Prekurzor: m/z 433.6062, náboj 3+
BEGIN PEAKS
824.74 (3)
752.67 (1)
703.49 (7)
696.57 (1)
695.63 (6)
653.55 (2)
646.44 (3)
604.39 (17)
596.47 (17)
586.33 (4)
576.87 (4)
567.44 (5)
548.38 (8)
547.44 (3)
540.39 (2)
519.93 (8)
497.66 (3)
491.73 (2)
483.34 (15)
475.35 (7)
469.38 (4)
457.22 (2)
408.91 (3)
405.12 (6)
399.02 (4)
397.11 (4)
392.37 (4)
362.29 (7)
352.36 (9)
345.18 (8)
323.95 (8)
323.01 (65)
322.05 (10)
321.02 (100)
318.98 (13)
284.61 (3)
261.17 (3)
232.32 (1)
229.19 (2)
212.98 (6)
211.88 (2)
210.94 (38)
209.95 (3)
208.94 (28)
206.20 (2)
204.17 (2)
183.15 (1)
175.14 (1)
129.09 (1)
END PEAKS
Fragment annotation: nothing assigned
Suggested sequence: unknown
Observed mass: 1297.797 Da

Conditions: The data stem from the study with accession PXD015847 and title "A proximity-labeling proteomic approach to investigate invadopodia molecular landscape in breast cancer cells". The sample was taken from Homo sapiens. Sample details: strain: MDA-MB-231; material: cells; extract: avidin pulldown of biotinylated proteins. The protein sample was treated with trypsin for digestion. Measured on LTQ Orbitrap Velos. The fragment scans are low resolution (about ±0.5 m/z).